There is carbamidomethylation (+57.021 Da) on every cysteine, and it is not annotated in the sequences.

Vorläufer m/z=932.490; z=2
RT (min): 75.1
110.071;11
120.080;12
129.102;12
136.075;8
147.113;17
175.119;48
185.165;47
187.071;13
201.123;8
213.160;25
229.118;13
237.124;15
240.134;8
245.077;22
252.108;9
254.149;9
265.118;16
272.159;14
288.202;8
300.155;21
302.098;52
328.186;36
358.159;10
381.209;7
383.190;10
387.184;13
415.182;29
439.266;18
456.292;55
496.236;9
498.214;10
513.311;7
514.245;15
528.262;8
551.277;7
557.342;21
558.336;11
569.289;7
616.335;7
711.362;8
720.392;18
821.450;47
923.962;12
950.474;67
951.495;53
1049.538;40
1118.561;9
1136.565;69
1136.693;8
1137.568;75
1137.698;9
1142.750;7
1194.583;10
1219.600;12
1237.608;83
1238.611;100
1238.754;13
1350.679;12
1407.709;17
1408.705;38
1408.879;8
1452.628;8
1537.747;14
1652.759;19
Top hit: VLDEGLTSVETYTPAIR [near certain]
Modified residues: none; Calculated mass: 1862.9626 Da; Share of listed intensity explained: 33%; Cleavages seen: 8 of 16; Neutral mass: 1862.965 Da
Peak assignments: 136.075: Imm-Y, 175.119: y1, 185.165: a2, 213.160: b2, 254.149: int GLT-H2O, 272.159: int GLT, 288.202: y2, 300.155: int EGL, 302.098: int DEG, 328.186: b3, 358.159: int LDE, 415.182: int LDEG, 439.266: y4-NH3, 456.292: y4, 496.236: b5-H2O, 514.245: b5, 557.342: y5, 821.450: y7

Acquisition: The sample was taken from Homo sapiens. Experimental condition: clinical group: histologically normal; time: fetal; material: placenta; extract: basic reversed-phase peptide fractionation; method: basic reversed-phase fractionation, LTQ Orbitrap Elite; fraction: 23. Fragmentation technique: HCD.